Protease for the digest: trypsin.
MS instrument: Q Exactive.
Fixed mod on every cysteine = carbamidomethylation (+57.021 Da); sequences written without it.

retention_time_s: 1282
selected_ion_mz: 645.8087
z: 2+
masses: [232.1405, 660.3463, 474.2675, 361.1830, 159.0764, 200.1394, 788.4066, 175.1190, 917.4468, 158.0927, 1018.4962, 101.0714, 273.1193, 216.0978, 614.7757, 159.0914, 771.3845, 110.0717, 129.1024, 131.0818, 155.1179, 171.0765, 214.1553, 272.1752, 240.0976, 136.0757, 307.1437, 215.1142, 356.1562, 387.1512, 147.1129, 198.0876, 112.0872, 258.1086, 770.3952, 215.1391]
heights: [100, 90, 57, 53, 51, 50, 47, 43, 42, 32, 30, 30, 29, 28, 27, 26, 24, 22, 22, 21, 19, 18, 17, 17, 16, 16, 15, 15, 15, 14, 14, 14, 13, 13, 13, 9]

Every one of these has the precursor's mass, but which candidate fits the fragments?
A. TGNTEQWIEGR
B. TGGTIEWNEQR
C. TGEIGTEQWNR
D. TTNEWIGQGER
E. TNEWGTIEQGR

A: TGNTEQWIEGR. Matches (b and y ions) = 10 for A, 3 for B, 2 for C, 2 for D and 3 for E.

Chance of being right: 0.99
Peak labels: 232.1405 is y(2), 660.3463 is y(5), 474.2675 is y(4), 361.1830 is y(3), 159.0764 is b(2), 788.4066 is y(6), 175.1190 is y(1), 917.4468 is y(7), 158.0927 is y(1)-NH3, 1018.4962 is y(8), 101.0714 is Q immonium, 273.1193 is b(3), 216.0978 is internal-NT, 159.0914 is W immonium, 771.3845 is y(6)-NH3, 131.0818 is a(2), 240.0976 is internal-EQ-H2O, 215.1142 is y(2)-NH3, 356.1562 is b(4)-H2O, 198.0876 is internal-NT-H2O, 112.0872 is R-NH3 immonium, 258.1086 is internal-EQ, 770.3952 is y(6)-H2O